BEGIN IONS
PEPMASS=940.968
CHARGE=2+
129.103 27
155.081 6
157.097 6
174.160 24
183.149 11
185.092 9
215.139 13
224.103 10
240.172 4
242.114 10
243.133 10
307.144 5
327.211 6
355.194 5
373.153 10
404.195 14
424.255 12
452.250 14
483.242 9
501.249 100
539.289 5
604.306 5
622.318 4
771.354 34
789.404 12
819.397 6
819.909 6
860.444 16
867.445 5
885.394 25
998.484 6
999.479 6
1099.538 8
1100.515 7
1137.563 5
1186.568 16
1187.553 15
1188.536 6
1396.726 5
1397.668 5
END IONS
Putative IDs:
  LEPSGPISTINPC(pam)PPC(cam)K, 70%
Peaks accounted for: {"307.144": "y2 +C(cam)K", "404.195": "y3 +P", "501.249": "y4 +P", "999.479": "y8", "1100.515": "y9 +T", "1187.553": "y10 +S", "819.909": "y15^2", "243.133": "b2 +LE", "129.103": "y1-18", "215.139": "a2", "224.103": "int(PSG-18)", "242.114": "int(PSG)", "452.250": "int(PSGPI)"}

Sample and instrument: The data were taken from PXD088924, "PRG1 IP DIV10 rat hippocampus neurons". Organism of origin: Rattus norvegicus. Recorded for this sample: material: primary hippocampal neurons, immunoprecipitate; time: 10 days in vitro. The digesting enzyme was trypsin. Measurements were performed with Q Exactive HF-X as the instrument. These are deconvoluted peaks, so an ion of higher charge, the precursor included, can appear at its 1+ m/z.